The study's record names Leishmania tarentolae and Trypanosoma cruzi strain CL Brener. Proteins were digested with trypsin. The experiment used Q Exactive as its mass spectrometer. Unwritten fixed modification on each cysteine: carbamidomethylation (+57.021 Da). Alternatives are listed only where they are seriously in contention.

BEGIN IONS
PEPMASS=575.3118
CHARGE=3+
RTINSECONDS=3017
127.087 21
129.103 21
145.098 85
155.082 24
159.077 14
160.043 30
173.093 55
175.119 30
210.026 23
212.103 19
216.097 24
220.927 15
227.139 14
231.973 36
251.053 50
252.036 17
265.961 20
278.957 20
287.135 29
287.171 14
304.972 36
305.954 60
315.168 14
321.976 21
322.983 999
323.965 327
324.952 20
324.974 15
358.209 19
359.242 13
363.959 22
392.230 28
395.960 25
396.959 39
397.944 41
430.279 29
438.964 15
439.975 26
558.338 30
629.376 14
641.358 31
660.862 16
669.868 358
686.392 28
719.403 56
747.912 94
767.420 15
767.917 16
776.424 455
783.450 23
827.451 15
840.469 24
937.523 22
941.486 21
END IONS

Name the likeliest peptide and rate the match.
* ATGGVGTRSPGPGAQAALR	99%

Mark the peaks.
145.098 = a2, 155.082 = b2-H2O, 159.077 = int(TG), 173.093 = b2, 175.119 = y1, 212.103 = b3-H2O, 216.097 = int(TGG), 287.135 = b4, 315.168 = int(TGGV), 359.242 = y3, 392.230 = y8++, 430.279 = y4, 558.338 = y5, 629.376 = y6, 641.358 = y13++, 660.862 = y14-H2O++, 669.868 = y14++, 686.392 = y7, 719.403 = y15++, 747.912 = y16++, 767.420 = y17-H2O++, 767.917 = y17-NH3++, 776.424 = y17++, 783.450 = y8, 840.469 = y9, 937.523 = y10, 941.486 = b11

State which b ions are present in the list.
b2, b4 and b11.

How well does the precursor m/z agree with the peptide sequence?
Expected m/z 575.3115; deviation +0.6 ppm.

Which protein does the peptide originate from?
40S ribosomal protein S14, putative (Tc00.1047053409117.20, Q4D6I5, Trypanosoma cruzi), residues 92 to 110.

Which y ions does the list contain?
y1, y3, y4, y5, y6, y7, y8, y9, y10, y13, y14, y15, y16 and y17.